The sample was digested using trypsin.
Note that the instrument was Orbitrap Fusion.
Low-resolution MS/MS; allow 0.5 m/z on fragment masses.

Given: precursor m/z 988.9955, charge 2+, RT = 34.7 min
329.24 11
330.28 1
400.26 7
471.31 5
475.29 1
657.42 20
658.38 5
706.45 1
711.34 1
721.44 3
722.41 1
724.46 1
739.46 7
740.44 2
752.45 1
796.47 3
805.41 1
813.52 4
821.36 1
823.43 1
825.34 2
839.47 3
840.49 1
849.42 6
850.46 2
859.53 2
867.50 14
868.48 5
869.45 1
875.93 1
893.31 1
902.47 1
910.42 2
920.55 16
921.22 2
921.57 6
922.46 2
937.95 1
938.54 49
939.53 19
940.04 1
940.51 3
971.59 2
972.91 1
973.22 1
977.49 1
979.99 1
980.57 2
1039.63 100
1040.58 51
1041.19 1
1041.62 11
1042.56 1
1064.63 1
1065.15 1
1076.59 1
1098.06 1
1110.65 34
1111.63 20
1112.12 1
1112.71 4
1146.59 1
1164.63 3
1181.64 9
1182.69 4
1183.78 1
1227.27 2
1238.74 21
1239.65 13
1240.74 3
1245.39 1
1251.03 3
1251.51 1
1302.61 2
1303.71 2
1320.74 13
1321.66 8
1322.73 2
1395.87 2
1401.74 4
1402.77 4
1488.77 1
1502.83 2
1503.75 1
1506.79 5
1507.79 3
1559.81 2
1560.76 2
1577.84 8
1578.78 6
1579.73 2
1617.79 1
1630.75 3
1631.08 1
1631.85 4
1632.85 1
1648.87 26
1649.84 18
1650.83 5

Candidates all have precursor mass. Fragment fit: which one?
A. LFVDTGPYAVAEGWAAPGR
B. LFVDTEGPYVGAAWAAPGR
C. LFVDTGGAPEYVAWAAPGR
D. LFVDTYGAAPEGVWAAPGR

D
The number of matched b and y ions is 13 for A, 13 for B, 12 for C and 22 for D.

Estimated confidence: 99%
Annotation:
  329.24 y3
  400.26 y4
  471.31 y5
  657.42 y6
  658.38 y6 iso1
  721.44 b6-H2O
  722.41 b6-H2O iso1
  813.52 y8
  839.47 a8
  849.42 b8-H2O
  850.46 b8-H2O iso1
  867.50 b8
  868.48 b8 iso1
  920.55 b9-H2O
  938.54 b9
  939.53 b9 iso1
  1039.63 y10
  1040.58 y10 iso1
  1110.65 y11
  1111.63 y11 iso1
  1181.64 y12
  1182.69 y12 iso1
  1238.74 y13
  1239.65 y13 iso1
  1302.61 b13-H2O
  1303.71 b13-H2O iso1
  1320.74 b13
  1321.66 b13 iso1
  1401.74 y14
  1402.77 y14 iso1
  1506.79 b14
  1507.79 b14 iso1
  1577.84 b15
  1578.78 b15 iso1
  1630.75 b16-H2O
  1631.85 b16-NH3
  1632.85 b16-NH3 iso1
  1648.87 b16
  1649.84 b16 iso1